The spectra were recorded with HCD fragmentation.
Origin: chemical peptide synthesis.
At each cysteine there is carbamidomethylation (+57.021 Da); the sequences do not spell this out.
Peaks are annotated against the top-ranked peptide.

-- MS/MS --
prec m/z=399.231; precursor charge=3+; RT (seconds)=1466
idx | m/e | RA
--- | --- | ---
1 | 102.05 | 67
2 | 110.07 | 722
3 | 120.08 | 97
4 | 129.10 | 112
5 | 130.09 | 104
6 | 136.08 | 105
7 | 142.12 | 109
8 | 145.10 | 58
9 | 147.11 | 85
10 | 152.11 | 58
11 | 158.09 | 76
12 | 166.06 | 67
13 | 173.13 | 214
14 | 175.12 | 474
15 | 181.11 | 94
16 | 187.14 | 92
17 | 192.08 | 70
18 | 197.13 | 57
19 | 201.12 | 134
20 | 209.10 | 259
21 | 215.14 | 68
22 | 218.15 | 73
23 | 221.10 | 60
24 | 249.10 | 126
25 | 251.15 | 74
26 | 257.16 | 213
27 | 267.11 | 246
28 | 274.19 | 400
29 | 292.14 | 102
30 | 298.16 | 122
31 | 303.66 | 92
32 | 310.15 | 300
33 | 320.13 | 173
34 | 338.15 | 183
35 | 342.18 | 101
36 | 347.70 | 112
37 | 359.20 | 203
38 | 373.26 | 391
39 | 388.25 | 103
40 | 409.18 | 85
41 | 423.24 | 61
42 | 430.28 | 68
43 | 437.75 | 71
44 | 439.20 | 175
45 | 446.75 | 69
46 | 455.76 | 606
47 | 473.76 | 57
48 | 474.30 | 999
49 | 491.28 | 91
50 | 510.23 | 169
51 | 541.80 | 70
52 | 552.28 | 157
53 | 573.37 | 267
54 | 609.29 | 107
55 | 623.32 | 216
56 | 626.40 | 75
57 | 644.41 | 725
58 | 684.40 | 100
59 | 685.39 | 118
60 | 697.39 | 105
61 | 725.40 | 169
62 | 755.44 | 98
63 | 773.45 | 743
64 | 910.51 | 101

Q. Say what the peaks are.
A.
mz,ion
175.12,y1
274.19,y2
373.26,y3
474.30,y4
573.37,y5
644.41,y6
773.45,y7
910.51,y8
455.76,y8++
491.28,y9++
541.80,y10++
215.14,b2
423.24,b4
552.28,b5
623.32,b6
158.09,y1-NH3
257.16,y2-NH3
626.40,y6-H2O
755.44,y7-H2O
446.75,y8-H2O++
197.13,b2-H2O
187.14,a2
173.13,internal-VT-CO
181.11,internal-AH-CO
201.12,internal-VT
209.10,internal-AH
249.10,internal-HE-H2O
267.11,internal-HE
292.14,internal-TAH-H2O
310.15,internal-TAH
320.13,internal-AHE-H2O
338.15,internal-AHE
409.18,internal-AHEA
102.05,imm(E)
110.07,imm(H)

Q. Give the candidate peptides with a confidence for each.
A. LTAHEAVTVVR 0.99

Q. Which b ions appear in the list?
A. b2, b4, b5 and b6.

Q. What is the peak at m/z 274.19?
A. m/z 274.19 corresponds to y2, i.e. the last 2 residues (VR), charge 1+.